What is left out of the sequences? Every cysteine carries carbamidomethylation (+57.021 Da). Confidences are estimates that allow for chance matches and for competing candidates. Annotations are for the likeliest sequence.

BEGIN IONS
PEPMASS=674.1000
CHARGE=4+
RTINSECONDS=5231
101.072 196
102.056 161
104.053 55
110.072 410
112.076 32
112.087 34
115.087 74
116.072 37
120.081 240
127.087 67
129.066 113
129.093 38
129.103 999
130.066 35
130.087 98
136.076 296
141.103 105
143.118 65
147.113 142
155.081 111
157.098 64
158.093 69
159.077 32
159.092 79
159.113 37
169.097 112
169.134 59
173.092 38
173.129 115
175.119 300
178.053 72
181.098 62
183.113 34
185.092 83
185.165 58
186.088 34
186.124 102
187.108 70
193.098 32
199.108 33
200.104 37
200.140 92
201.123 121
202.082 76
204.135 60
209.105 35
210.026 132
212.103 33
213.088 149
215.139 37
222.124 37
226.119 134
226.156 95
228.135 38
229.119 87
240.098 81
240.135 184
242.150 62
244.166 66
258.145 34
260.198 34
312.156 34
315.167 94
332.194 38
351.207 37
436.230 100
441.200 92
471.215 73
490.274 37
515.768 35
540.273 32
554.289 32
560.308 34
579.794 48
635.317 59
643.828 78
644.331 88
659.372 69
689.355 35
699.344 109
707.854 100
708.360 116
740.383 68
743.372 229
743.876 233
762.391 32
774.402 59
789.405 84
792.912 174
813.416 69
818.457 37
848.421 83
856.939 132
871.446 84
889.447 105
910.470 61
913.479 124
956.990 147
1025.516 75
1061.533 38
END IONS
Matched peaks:
mz,ion
175.119,y1
351.207,y5^2
515.768,y8^2
579.794,y9^2
643.828,y10^2
707.854,y11^2
743.372,y12^2
792.912,y13^2
856.939,y14^2
913.479,y15^2
956.990,y16^2
1025.516,y17^2
258.145,b2
173.092,b3^2
158.093,y1-17
813.416,y6-17
635.317,y10-17^2
699.344,y11-17^2
848.421,y14-17^2
240.135,b2-18
554.289,b5-18
762.391,b7-18
102.056,a1
315.167,int. SNL
436.230,int. NLAH
101.072,Q immonium
110.072,H immonium
112.087,R-17 immonium
644.331,y10^2+i
708.360,y11^2+i
743.876,y12^2+i
Possible sequences:
#1 EKSNLAHSLQVAQQQAEELRQER via the M+1 peak - 90%
Calculated monoisotopic mass: 2691.3689 Da; Share of listed intensity explained: 38%; Protein match: Rootletin (CROCC, Q5TZA2); Residues whose order the peaks leave open: E1-K2, N4-A6, A16-E18, L19-E22

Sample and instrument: The sample originates from Homo sapiens. Recorded for this sample: material: peripheral blood mononuclear cells; treatment: untreated control; extract: nuclear proteins; method: Q Exactive LC-MS/MS. Cleaved with trypsin. The experiment used HCD for fragmentation.